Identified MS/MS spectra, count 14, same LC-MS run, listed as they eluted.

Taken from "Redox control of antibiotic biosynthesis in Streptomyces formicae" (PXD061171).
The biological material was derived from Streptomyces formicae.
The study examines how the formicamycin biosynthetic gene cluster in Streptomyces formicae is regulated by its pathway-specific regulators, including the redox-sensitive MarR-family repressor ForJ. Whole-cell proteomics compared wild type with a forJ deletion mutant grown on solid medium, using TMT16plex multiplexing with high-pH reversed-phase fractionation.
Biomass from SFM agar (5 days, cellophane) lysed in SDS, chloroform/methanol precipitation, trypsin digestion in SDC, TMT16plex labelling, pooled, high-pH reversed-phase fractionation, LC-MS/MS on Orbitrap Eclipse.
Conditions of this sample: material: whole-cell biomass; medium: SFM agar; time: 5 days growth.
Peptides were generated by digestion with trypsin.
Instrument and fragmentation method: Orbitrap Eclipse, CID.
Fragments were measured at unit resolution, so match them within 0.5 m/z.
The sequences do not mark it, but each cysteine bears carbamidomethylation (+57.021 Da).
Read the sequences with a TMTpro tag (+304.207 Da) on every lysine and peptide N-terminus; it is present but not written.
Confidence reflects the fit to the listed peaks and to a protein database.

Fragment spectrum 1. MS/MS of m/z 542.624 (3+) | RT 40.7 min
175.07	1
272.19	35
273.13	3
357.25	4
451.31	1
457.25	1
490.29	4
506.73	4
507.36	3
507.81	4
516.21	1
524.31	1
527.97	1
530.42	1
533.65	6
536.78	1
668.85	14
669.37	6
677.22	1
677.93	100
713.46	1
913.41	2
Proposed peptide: AVHTPSDAGVDPR (confidence 90%)
Modified residues: only the fixed ones
Share of listed intensity explained: 81%
Bonds covered: 3 of 12
Order not shown by the fragments: A1-T4, P5-D7, A8-D11, P12-R13
Assigned peaks:
y2: 272.19
y9: 913.41
b4: 713.46
b4++: 357.25
b7++: 506.73
b11++: 677.93
b11-H2O++: 668.85

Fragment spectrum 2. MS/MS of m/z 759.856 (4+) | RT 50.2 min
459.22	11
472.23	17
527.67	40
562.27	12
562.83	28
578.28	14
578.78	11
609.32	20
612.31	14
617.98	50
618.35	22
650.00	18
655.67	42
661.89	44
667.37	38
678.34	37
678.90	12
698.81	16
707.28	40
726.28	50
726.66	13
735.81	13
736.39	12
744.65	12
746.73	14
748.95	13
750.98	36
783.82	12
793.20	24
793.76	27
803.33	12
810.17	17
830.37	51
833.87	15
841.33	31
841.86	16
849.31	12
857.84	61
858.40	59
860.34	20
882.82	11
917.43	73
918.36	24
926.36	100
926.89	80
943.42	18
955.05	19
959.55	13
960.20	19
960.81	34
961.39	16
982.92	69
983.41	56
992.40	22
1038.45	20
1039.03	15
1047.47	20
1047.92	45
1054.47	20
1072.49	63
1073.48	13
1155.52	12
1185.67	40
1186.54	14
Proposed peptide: TTCYIEIHEDDTVTHGGGHAAYER (confidence 99%)
Modified residues: only the fixed ones
Share of listed intensity explained: 53%
Bonds covered: 14 of 23
Order not shown by the fragments: T1-C3, E9-D10, T12-V13, G18-H19, A20-R24
Assigned peaks:
y5: 609.32
y7: 803.33
y8: 860.34
y9: 917.43
y9++: 459.22
y10: 1054.47
y11: 1155.52
y11++: 578.28
y13++: 678.34
y14++: 735.81
y16++: 857.84
y17++: 926.36
y17+++: 617.98
y18++: 982.92
y18+++: 655.67
y19++: 1047.92
b3: 667.37
b4: 830.37
b5: 943.42
b6: 1072.49
b8++: 661.89
b11++: 841.33
b9++ or b16+++: 726.28
y21++ or b7: 1185.67
y9 iso1: 918.36
b6 iso1: 1073.48

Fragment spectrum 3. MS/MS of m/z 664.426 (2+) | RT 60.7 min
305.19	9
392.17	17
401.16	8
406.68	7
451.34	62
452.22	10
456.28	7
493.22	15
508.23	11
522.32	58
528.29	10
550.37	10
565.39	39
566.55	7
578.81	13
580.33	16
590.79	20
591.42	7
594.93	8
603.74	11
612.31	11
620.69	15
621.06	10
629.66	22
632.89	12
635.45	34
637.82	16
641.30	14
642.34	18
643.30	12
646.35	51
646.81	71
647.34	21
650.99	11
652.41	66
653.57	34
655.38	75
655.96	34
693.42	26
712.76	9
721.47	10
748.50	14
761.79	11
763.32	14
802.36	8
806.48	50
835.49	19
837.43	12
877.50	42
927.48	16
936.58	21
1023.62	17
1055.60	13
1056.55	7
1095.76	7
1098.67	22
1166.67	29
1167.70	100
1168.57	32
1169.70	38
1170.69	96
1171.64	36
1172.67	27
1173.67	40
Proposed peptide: STSLIAK (confidence 99%)
Modified residues: only the fixed ones
Share of listed intensity explained: 29%
Bonds covered: 6 of 6
Order not shown by the fragments: none
Assigned peaks:
y1: 451.34
y2: 522.32
y3: 635.45
y4: 748.50
y5: 835.49
y6: 936.58
b1: 392.17
b2: 493.22
b3: 580.33
b4: 693.42
b5: 806.48
b6: 877.50
parent-H2O++: 655.38
y1 iso1: 452.22

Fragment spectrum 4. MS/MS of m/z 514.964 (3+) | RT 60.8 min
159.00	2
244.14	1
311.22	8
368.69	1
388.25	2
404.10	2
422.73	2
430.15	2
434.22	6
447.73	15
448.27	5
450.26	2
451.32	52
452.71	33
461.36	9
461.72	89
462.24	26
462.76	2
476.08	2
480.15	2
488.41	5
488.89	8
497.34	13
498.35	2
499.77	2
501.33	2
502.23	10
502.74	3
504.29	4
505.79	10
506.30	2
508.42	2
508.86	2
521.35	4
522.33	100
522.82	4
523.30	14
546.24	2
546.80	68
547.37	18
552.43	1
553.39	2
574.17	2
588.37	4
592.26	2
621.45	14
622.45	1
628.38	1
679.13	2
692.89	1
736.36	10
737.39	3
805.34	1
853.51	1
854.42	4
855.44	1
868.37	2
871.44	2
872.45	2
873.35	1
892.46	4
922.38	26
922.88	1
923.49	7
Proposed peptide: ESASGWVAK (confidence 99%)
Modified residues: only the fixed ones
Share of listed intensity explained: 68%
Bonds covered: 7 of 8
Order not shown by the fragments: S4-G5
Assigned peaks:
y1: 451.32
y2: 522.33
y3: 621.45
y3++: 311.22
b1: 434.22
b2: 521.35
b3: 592.26
b5: 736.36
b6: 922.38
b6++: 461.72
b8++: 546.80
b6-H2O++: 452.71
b7-H2O++: 502.23
Imm-W: 159.00
y3 iso1: 622.45
b5 iso1: 737.39

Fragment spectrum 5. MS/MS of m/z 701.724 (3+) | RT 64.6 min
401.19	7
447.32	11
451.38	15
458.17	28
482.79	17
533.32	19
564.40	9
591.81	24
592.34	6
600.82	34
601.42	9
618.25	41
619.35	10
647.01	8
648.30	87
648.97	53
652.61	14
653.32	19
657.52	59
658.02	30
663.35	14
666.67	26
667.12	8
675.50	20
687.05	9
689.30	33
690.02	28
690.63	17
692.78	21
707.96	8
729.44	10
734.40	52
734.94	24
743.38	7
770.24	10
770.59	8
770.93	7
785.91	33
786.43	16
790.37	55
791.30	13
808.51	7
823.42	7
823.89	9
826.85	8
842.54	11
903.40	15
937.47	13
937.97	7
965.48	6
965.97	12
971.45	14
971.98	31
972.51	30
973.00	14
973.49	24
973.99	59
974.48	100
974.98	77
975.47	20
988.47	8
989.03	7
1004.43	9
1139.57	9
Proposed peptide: LDTAVGYDRDEIK (confidence 98%)
Modified residues: only the fixed ones
Share of listed intensity explained: 17%
Bonds covered: 5 of 12
Order not shown by the fragments: L1-D2, T3-D8, D10-E11
Assigned peaks:
y1: 451.38
y2: 564.40
y4: 808.51
y5++: 482.79
y11++: 785.91
b2: 533.32
b8: 1139.57
b9++: 648.30
b11++: 770.24
b12++: 826.85
y3-H2O: 675.50

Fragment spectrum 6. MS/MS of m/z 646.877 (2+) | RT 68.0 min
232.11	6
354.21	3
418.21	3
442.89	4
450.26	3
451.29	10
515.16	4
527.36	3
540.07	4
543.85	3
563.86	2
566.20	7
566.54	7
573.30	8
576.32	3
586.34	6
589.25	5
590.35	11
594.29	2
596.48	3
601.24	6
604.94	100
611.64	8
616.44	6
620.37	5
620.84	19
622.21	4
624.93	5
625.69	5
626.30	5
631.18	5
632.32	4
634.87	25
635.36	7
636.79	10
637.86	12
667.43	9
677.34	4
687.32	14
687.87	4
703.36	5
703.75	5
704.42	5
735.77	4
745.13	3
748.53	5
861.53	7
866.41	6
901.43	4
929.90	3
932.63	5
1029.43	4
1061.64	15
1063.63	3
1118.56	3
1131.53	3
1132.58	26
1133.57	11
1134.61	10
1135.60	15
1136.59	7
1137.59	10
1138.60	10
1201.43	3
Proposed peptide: SALTALAEGR (confidence 90%)
Modified residues: only the fixed ones
Share of listed intensity explained: 16%
Bonds covered: 8 of 9
Order not shown by the fragments: A2-L3
Assigned peaks:
y2: 232.11
y6: 616.44
y9: 901.43
y9++: 451.29
b3: 576.32
b4: 677.34
b5: 748.53
b6: 861.53
b7: 932.63
b8: 1061.64
b9: 1118.56
y5-H2O: 527.36
parent-H2O++: 637.86

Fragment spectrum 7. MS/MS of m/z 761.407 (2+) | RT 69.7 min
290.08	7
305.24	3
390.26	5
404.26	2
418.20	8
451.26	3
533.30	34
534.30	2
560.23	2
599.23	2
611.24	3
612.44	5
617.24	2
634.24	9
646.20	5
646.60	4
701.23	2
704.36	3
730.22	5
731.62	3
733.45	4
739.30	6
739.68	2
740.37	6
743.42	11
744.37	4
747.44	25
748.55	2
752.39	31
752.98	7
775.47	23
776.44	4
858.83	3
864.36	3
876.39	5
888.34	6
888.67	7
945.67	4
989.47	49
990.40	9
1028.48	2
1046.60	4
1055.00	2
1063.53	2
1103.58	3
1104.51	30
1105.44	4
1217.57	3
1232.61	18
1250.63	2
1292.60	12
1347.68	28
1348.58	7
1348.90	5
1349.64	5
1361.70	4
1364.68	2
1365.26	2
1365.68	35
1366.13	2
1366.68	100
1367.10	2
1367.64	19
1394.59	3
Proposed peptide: IDLEIGTGEDR (confidence 99%)
Modified residues: only the fixed ones
Share of listed intensity explained: 52%
Bonds covered: 10 of 10
Order not shown by the fragments: none
Assigned peaks:
y2: 290.08
y6: 634.24
y8: 876.39
y9: 989.47
y10: 1104.51
b1: 418.20
b2: 533.30
b4: 775.47
b6: 945.67
b7: 1046.60
b8: 1103.58
b9: 1232.61
b10: 1347.68
y5-NH3: 560.23
y6-NH3: 617.24
y7-NH3: 730.22
b7-H2O: 1028.48
a1: 390.26
y7 or a4: 747.44
parent-H2O++: 752.39
b2 iso1: 534.30
b4 iso1: 776.44
y9 iso1: 990.40
y10 iso1: 1105.44
b10 iso1: 1348.58

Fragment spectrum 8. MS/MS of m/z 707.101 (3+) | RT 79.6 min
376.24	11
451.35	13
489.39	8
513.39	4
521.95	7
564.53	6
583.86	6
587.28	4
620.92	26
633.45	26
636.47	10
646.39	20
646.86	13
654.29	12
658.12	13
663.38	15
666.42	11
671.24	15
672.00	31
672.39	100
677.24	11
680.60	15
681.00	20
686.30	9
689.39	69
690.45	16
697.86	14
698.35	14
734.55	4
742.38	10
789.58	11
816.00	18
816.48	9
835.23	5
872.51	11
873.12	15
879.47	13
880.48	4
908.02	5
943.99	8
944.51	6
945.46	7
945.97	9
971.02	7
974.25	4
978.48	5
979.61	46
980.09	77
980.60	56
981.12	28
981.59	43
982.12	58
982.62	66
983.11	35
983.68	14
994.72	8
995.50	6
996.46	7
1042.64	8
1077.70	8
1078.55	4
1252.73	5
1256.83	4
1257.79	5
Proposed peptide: ALFGGEVVPRPQLK (confidence 90%)
Modified residues: only the fixed ones
Share of listed intensity explained: 16%
Bonds covered: 10 of 13
Order not shown by the fragments: G4-E6, P11-Q12
Assigned peaks:
y1: 451.35
y2: 564.53
y4: 789.58
y5: 945.46
y6: 1042.64
y6++: 521.95
y8++: 620.92
y11++: 742.38
y12++: 816.00
y13++: 872.51
b1: 376.24
b2: 489.39
b3: 636.47
b6: 879.47
b7: 978.48
b8: 1077.70
b13++: 835.23
b6 iso1: 880.48
b8 iso1: 1078.55

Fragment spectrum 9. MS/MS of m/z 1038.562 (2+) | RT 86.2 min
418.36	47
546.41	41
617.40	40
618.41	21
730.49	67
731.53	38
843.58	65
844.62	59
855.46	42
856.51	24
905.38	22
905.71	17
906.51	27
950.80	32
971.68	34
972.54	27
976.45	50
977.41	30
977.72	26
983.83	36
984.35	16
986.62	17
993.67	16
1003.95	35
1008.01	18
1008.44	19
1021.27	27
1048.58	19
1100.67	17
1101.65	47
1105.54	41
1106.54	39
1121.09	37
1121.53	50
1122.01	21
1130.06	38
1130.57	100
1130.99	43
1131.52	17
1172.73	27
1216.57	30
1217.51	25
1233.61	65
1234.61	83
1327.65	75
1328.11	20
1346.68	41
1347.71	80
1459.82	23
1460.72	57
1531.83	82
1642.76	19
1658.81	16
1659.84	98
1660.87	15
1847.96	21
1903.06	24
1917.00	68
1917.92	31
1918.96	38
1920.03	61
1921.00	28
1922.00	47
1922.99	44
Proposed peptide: LQALIQEAGCSNAGLAR (confidence 99%)
Modified residues: only the fixed ones
Share of listed intensity explained: 29%
Bonds covered: 8 of 16
Order not shown by the fragments: G9-R17
Assigned peaks:
y9: 905.38
y10: 976.45
y11: 1105.54
y12: 1233.61
y13: 1346.68
y14: 1459.82
y16: 1658.81
b1: 418.36
b2: 546.41
b3: 617.40
b4: 730.49
b5: 843.58
b6: 971.68
b7: 1100.67
y12-NH3: 1216.57
b4 iso1: 731.53
b6 iso1: 972.54
y10 iso1: 977.41
y12-NH3 iso1: 1217.51

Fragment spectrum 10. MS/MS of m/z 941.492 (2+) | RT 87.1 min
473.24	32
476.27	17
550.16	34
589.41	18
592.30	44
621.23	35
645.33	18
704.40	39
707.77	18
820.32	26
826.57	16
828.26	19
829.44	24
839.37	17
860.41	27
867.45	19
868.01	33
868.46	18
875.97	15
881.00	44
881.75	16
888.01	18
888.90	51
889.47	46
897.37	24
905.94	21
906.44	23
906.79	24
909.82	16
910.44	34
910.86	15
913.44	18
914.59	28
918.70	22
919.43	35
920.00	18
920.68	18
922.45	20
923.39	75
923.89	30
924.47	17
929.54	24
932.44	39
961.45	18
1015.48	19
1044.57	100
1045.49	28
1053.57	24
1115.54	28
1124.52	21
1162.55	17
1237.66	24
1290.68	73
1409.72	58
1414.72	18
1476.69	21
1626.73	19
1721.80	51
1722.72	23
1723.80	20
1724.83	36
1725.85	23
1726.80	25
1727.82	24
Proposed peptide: TADQFWALGDQLGR (confidence 99%)
Modified residues: only the fixed ones
Share of listed intensity explained: 25%
Bonds covered: 8 of 13
Order not shown by the fragments: A2-D3, G9-D10, Q11-R14
Assigned peaks:
y4: 473.24
y6: 645.33
y8: 829.44
y9: 1015.48
y10: 1162.55
y11: 1290.68
y13: 1476.69
b3: 592.30
b5: 867.45
b6: 1053.57
b7: 1124.52
b8: 1237.66
b10: 1409.72
a5: 839.37
parent-H2O++: 932.44

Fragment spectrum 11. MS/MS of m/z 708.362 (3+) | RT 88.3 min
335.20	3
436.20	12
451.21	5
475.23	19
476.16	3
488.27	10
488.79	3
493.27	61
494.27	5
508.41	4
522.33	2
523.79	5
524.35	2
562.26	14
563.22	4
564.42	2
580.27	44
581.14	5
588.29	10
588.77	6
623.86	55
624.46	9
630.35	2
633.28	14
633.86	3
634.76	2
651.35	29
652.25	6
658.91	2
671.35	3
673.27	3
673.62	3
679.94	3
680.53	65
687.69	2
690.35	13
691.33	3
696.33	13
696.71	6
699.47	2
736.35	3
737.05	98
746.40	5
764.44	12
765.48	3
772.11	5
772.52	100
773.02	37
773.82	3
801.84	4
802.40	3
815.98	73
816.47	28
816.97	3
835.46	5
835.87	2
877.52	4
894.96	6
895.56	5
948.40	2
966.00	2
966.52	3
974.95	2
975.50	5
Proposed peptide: DAGAAEGVAEALLASGTCR (confidence 99%)
Modified residues: only the fixed ones
Share of listed intensity explained: 79%
Bonds covered: 12 of 18
Order not shown by the fragments: D1-A5, E6-G7, C18-R19
Assigned peaks:
y2: 335.20
y3: 436.20
y4: 493.27
y5: 580.27
y6: 651.35
y7: 764.44
y8: 877.52
y12++: 624.46
b5: 690.35
b8: 975.50
b8++: 488.27
b9++: 523.79
b10++: 588.29
b11++: 623.86
b12++: 680.53
b13++: 737.05
b14++: 772.52
b15++: 815.98
b17++: 894.96
y5-H2O: 562.26
y6-H2O: 633.28
y7-H2O: 746.40
y4-H2O or y9++: 475.23
y4 iso1: 494.27
y5 iso1: 581.14
y6 iso1: 652.25
b5 iso1: 691.33
y7 iso1: 765.48

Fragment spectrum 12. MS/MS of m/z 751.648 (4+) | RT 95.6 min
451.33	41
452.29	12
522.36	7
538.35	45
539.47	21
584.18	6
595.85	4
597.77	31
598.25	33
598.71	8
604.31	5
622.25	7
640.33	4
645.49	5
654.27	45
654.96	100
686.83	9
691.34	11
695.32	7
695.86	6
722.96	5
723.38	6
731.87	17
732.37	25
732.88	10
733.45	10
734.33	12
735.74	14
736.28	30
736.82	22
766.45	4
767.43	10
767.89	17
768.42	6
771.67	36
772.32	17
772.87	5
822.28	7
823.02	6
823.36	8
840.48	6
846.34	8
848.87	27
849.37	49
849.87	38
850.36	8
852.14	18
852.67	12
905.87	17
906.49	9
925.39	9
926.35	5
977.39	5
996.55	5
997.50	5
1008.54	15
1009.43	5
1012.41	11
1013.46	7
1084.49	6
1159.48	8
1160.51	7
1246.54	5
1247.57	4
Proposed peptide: TVVECDWLYAPDVVASGADLSK (confidence 90%)
Modified residues: only the fixed ones
Share of listed intensity explained: 35%
Bonds covered: 10 of 21
Order not shown by the fragments: T1-V3, E4-D6, P11-A15, S16-A18, D19-L20
Assigned peaks:
y1: 451.33
y2: 538.35
y4: 766.45
y12++: 732.37
y13++: 767.89
y14++: 849.37
y15++: 905.87
b3: 604.31
b6: 1008.54
b7++: 597.77
b10++: 771.67
b15++: 1012.41
y1 iso1: 452.29
y2 iso1: 539.47
b6 iso1: 1009.43

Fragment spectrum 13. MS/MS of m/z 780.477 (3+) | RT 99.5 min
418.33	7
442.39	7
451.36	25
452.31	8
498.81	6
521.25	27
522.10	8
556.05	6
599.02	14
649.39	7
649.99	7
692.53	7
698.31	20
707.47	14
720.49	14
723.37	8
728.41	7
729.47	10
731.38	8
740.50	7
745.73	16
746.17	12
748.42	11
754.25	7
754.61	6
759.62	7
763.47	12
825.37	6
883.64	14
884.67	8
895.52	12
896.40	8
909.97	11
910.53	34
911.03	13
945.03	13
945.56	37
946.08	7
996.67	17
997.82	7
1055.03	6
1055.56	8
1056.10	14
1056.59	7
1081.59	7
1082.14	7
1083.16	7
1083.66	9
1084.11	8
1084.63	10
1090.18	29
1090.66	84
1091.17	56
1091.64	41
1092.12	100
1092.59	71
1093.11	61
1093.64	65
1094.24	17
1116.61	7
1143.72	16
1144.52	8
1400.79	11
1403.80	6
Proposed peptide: TDGLGFFTSILKK (confidence 99%)
Modified residues: only the fixed ones
Share of listed intensity explained: 23%
Bonds covered: 9 of 12
Order not shown by the fragments: T1-D2, G3-L4, S9-I10
Assigned peaks:
y1: 451.36
y2: 883.64
y2++: 442.39
y3: 996.67
y3++: 498.81
y5++: 599.02
y6++: 649.39
y9++: 825.37
y11++: 910.53
b2: 521.25
b5: 748.42
b6: 895.52
b8: 1143.72
b12++: 945.03
y1 iso1: 452.31
b2 iso1: 522.10
y2 iso1: 884.67
b6 iso1: 896.40
y3 iso1: 997.82
b8 iso1: 1144.52

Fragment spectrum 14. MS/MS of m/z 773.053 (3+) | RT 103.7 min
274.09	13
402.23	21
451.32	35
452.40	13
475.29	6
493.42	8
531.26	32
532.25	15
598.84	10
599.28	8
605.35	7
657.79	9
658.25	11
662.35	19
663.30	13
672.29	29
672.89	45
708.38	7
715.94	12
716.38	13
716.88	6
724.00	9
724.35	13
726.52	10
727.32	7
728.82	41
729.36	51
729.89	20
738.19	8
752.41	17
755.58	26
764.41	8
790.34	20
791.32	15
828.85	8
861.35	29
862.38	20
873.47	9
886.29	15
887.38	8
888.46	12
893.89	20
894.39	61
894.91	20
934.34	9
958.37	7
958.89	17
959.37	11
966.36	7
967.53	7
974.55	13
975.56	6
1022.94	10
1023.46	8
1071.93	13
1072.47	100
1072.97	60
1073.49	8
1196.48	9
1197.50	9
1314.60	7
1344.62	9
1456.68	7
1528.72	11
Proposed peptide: GQDFTLDDFLAQMEQVR (confidence 90%)
Modified residues: only the fixed ones
Share of listed intensity explained: 51%
Bonds covered: 12 of 16
Order not shown by the fragments: G1-D3, T5-L6
Assigned peaks:
y2: 274.09
y3: 402.23
y4: 531.26
y5: 662.35
y6: 790.34
y7: 861.35
y8: 974.55
b3: 605.35
b4: 752.41
b6: 966.36
b8: 1196.48
b8++: 598.84
b9++: 672.29
b10: 1456.68
b10++: 729.36
b11++: 764.41
b12++: 828.85
b13++: 894.39
b14++: 958.89
b15++: 1022.94
b16++: 1072.47
y12-H2O++: 724.00
b11-H2O++: 755.58
y4 iso1: 532.25
y7 iso1: 862.38
y8 iso1: 975.56